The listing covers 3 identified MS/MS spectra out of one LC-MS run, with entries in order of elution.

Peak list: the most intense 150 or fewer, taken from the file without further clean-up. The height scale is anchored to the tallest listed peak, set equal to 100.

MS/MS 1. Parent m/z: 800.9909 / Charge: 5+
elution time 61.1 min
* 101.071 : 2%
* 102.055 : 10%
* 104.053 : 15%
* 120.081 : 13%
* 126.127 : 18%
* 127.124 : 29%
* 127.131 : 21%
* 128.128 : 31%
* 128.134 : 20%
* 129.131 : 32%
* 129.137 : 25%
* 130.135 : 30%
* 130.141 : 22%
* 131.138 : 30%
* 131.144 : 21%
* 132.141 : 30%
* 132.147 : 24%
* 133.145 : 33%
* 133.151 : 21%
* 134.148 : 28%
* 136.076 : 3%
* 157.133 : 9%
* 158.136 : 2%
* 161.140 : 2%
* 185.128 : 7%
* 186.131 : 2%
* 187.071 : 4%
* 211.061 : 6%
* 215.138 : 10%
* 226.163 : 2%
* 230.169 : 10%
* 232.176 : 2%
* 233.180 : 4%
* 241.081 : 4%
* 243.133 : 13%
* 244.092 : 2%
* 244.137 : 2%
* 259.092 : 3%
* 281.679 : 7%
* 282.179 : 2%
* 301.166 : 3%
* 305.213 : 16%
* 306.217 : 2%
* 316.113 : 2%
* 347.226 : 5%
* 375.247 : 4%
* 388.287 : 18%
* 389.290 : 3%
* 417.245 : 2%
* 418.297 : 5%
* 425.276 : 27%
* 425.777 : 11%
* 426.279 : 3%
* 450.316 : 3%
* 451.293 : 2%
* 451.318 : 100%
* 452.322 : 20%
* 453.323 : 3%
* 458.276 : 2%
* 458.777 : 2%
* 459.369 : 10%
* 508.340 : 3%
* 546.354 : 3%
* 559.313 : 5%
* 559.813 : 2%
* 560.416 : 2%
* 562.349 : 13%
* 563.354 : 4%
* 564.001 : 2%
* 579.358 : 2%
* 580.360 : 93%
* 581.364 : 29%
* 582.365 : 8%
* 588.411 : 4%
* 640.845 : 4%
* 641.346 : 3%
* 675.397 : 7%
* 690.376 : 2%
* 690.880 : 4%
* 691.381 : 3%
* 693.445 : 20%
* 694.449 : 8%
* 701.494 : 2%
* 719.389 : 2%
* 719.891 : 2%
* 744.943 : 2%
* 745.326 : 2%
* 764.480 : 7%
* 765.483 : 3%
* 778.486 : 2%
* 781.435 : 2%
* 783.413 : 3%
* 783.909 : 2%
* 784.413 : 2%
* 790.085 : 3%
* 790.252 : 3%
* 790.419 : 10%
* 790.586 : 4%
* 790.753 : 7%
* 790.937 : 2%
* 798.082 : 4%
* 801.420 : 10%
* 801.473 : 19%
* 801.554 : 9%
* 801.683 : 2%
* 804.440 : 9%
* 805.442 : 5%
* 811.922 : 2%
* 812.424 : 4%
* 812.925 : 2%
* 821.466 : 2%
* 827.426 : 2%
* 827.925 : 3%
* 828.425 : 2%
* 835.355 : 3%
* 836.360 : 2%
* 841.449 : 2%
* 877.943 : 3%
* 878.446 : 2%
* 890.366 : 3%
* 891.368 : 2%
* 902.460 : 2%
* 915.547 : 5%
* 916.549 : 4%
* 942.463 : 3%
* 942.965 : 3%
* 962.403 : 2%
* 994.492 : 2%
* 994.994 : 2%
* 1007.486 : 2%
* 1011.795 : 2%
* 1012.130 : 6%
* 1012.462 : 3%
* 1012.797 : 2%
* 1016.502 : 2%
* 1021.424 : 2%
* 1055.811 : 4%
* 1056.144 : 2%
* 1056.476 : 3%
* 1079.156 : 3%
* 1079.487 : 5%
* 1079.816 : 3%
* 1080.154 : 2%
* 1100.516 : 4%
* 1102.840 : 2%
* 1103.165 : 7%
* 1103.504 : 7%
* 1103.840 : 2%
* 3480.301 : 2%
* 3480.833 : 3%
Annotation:
451.318: y1 +K[TMTpro]
226.163: y1^2
580.360: y2 +E
693.445: y3 +L
347.226: y3^2
764.480: y4 +A
719.389: y10^2
827.426: y12^2 +SE
778.486: b4
915.547: b5 +H
458.276: b5^2
559.313: b6^2 +W[Oxidation]
640.845: b7^2 +Y
690.376: b8^2 +V
783.413: b10^2 +GE
811.922: b11^2 +G
562.349: y2-H2O
281.679: y2-H2O^2
157.133: int(AL-CO)
185.128: int(AL)
187.071: int(GE)
215.138: int(LE-CO)
241.081: int(EE-H2O)
243.133: int(LE)
244.092: int(GEG)
259.092: int(EE)
316.113: int(EEG)
102.055: imm. E
104.053: imm. M
120.081: imm. F
136.076: imm. Y
305.213: cleaved tag
126.127: reporter ion
127.124: reporter ion
127.131: reporter ion
128.128: reporter ion
128.134: reporter ion
129.131: reporter ion
129.137: reporter ion
130.135: reporter ion
130.141: reporter ion
131.138: reporter ion
131.144: reporter ion
132.141: reporter ion
132.147: reporter ion
133.145: reporter ion
133.151: reporter ion
134.148: reporter ion
158.136: int(AL-CO) 13C
186.131: int(AL) 13C
244.137: int(LE) 13C
282.179: y2-H2O^2 13C
306.217: cleaved tag 13C
452.322: y1 13C
453.323: y1 13C2
458.777: b5^2 13C
559.813: b6^2 13C
563.354: y2-H2O 13C
581.364: y2 13C
582.365: y2 13C2
641.346: b7^2 13C
690.880: b8^2 13C
691.381: b8^2 13C2
694.449: y3 13C
719.891: y10^2 13C
765.483: y4 13C
783.909: b10^2 13C
784.413: b10^2 13C2
812.424: b11^2 13C
812.925: b11^2 13C2
827.925: y12^2 13C
828.425: y12^2 13C2
916.549: b5 13C
Proposed sequence: [TMTpro]-RAFVHW[Oxidation]YVGEGMEEGEFSEAREDMAALEK[TMTpro] via the M+3 peak
Posterior probability: 85%
Lower-ranked matches: another sequence or form (prob. 15%)

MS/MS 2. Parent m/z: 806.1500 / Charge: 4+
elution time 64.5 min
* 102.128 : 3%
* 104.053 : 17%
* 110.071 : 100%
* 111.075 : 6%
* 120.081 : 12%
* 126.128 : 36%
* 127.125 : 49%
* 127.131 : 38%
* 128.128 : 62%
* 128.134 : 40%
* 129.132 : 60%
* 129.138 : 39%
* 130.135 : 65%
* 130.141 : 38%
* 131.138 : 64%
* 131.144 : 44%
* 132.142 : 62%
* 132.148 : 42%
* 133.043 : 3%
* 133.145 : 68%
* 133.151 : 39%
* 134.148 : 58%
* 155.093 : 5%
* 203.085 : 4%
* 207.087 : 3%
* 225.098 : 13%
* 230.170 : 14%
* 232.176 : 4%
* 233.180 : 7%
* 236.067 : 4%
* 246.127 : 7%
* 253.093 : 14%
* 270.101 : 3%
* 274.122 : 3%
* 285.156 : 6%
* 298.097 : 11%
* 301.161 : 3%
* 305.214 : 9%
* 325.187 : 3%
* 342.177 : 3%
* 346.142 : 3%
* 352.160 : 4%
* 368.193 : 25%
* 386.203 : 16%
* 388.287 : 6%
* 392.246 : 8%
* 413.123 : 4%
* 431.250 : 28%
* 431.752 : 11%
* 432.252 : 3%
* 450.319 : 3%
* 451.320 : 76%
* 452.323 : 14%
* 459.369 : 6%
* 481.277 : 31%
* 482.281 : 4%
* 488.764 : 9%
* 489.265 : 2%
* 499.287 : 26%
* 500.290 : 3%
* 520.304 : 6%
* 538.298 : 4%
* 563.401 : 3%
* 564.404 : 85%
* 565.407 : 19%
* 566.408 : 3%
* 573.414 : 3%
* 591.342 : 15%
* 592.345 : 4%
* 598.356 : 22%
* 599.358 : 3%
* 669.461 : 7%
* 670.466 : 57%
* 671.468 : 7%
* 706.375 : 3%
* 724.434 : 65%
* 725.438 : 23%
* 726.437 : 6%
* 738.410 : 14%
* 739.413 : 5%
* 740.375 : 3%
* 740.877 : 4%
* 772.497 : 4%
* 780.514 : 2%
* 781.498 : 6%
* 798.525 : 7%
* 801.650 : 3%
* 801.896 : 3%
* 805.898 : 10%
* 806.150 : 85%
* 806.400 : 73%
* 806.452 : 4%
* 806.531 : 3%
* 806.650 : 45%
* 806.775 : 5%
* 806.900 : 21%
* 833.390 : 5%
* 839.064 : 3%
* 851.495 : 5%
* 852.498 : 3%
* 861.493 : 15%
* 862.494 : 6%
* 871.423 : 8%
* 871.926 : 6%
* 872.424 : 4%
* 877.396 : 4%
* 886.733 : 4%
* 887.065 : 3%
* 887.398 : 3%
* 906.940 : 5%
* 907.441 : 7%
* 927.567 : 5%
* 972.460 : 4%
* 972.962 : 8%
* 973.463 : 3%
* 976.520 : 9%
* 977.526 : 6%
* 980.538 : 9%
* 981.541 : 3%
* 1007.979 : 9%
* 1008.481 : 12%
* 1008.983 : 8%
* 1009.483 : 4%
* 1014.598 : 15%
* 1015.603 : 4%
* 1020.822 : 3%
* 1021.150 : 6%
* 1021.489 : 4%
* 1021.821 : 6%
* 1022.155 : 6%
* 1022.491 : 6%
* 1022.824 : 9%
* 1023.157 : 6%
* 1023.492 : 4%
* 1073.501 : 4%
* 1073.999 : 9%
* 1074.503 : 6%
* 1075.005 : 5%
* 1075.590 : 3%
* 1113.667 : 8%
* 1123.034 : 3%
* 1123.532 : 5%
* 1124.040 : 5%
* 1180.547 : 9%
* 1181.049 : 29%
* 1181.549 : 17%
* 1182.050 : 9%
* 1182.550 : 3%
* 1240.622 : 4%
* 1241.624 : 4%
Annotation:
451.320: y1 +K[TMTpro]
564.404: y2 +L
724.434: y3 +C[Carbamidomethyl]
861.493: y4 +H
431.250: y4^2
976.520: y5 +D
488.764: y5^2
1075.590: y6 +V
538.298: y6^2
740.375: y10^2
392.246: b1 +[TMTpro]-S
520.304: b2 +Q
591.342: b3 +A
738.410: b4 +F
851.495: b5 +I
980.538: b6 +E
1240.622: b8 +ME
871.423: b12^2
906.940: b13^2 +A
972.460: b14^2 +M
1007.979: b15^2 +A
1073.501: b16^2 +M
1123.034: b17^2 +V
1180.547: b18^2 +D
740.877: b10-NH3^2
801.650: parent-NH3^4
805.898: parent^4
203.085: int(AM)
225.098: int(DH-CO)
246.127: int(C[Carbamidomethyl]L-CO)
253.093: int(DH)
270.101: int(HC[Carbamidomethyl]-CO)
274.122: int(C[Carbamidomethyl]L)
298.097: int(HC[Carbamidomethyl])
346.142: int(MVD)
352.160: int(VDH)
413.123: int(DHC[Carbamidomethyl])
104.053: imm. M
110.071: imm. H
120.081: imm. F
133.043: imm. C(cam)
305.214: cleaved tag
126.128: reporter ion
127.125: reporter ion
127.131: reporter ion
128.128: reporter ion
128.134: reporter ion
129.132: reporter ion
129.138: reporter ion
130.135: reporter ion
130.141: reporter ion
131.138: reporter ion
131.144: reporter ion
132.142: reporter ion
132.148: reporter ion
133.145: reporter ion
133.151: reporter ion
134.148: reporter ion
111.075: imm. H 13C
431.752: y4^2 13C
432.252: y4^2 13C2
452.323: y1 13C
489.265: y5^2 13C
565.407: y2 13C
566.408: y2 13C2
592.345: b3 13C
725.438: y3 13C
726.437: y3 13C2
739.413: b4 13C
801.896: parent-NH3^4 13C
806.150: parent^4 13C
806.400: parent^4 13C2
806.650: parent^4 13C3
852.498: b5 13C
862.494: y4 13C
871.926: b12^2 13C
872.424: b12^2 13C2
907.441: b13^2 13C
972.962: b14^2 13C
973.463: b14^2 13C2
977.526: y5 13C
981.541: b6 13C
1008.481: b15^2 13C
1008.983: b15^2 13C2
1009.483: b15^2 13C3
1073.999: b16^2 13C
1074.503: b16^2 13C2
1075.005: b16^2 13C3
1123.532: b17^2 13C
1124.040: b17^2 13C2
1181.049: b18^2 13C
1181.549: b18^2 13C2
1182.050: b18^2 13C3
1241.624: b8 13C
Proposed sequence: [TMTpro]-SQAFIEMETREDAMAMVDHC[Carbamidomethyl]LK[TMTpro] via the M+1 peak
Posterior probability: 99%

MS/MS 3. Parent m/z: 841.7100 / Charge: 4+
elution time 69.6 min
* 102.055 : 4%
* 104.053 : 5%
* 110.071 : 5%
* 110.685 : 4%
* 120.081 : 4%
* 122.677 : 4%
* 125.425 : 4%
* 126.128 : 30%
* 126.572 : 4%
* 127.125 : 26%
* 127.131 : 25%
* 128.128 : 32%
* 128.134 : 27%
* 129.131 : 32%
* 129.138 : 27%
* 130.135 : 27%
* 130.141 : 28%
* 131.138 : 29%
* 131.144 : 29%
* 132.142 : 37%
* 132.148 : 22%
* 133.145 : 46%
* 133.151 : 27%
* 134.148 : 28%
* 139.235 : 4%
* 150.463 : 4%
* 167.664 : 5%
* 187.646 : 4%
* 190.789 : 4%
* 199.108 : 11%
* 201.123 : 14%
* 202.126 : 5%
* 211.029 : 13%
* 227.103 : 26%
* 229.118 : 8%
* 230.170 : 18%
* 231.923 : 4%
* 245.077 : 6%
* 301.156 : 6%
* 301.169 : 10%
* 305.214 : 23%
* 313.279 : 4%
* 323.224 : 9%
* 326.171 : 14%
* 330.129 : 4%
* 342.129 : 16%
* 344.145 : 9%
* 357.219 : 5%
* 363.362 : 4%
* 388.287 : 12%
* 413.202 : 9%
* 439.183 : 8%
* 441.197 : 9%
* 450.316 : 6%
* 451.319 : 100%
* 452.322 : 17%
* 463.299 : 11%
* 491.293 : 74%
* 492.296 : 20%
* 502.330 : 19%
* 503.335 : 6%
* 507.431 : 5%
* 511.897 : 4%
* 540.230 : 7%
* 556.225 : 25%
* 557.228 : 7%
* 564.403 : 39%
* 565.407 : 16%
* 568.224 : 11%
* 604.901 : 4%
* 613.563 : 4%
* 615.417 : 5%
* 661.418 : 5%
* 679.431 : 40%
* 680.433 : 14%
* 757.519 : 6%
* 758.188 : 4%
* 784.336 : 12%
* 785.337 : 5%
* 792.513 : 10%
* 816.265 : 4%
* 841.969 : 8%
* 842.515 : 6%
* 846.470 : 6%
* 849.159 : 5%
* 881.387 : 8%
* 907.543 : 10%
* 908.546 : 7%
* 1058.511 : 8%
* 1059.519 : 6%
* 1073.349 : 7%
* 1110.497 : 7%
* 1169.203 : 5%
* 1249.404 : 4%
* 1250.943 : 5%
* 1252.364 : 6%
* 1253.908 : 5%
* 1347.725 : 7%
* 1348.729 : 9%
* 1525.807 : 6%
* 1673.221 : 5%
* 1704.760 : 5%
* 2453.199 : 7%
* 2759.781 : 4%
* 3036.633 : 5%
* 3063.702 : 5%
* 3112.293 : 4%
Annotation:
451.319: y1 +K[TMTpro]
564.403: y2 +L
679.431: y3 +D
792.513: y4 +L
907.543: y5 +D
1347.725: y9
491.293: b1 +[TMTpro]-W
1058.511: b6
661.418: y3-H2O
463.299: a1
326.171: int(PEV)
330.129: int(DVD)
342.129: int(PED)
344.145: int(EDV)
439.183: int(PPED)
441.197: int(VPED)
556.225: int(PEDVD)
568.224: int(PPEDE)
102.055: imm. E
305.214: cleaved tag
126.128: reporter ion
127.125: reporter ion
127.131: reporter ion
128.128: reporter ion
128.134: reporter ion
129.131: reporter ion
129.138: reporter ion
130.135: reporter ion
130.141: reporter ion
131.138: reporter ion
131.144: reporter ion
132.142: reporter ion
132.148: reporter ion
133.145: reporter ion
133.151: reporter ion
134.148: reporter ion
452.322: y1 13C
492.296: b1 13C
557.228: int(PEDVD) 13C
565.407: y2 13C
680.433: y3 13C
908.546: y5 13C
1059.519: b6 13C
1348.729: y9 13C
Proposed sequence: [TMTpro]-WPPEDEISK[TMTpro]PEVPEDVDLDLK[TMTpro] via the M+1 peak
Posterior probability: 90%

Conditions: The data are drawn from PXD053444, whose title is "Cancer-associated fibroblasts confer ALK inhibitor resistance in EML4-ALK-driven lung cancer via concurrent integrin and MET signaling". Taxon: Homo sapiens. The study asks how cancer-associated fibroblasts make EML4-ALK-driven non-small cell lung cancer cells resistant to ALK kinase inhibitors. Cell-type-specific labelling with amino acid precursors (CTAP) was combined with TMTpro 16-plex expression proteomics to compare cancer cells in monoculture and in coculture with fibroblasts, treated with vehicle (DMSO) or an ALK inhibitor, with 4 replicates each. All runs here are high-pH fractions of one multiplexed pool. Conditions of this sample: run type: fraction series; extract: whole proteome (no phospho-enrichment); tmt channels: vehicle (DMSO) or ALK inhibitor (AL1), monoculture or coculture with fibroblasts, 4 replicates each; fraction: 11. Cleavage enzyme: trypsin. Instrument = Q Exactive; fragmentation = HCD.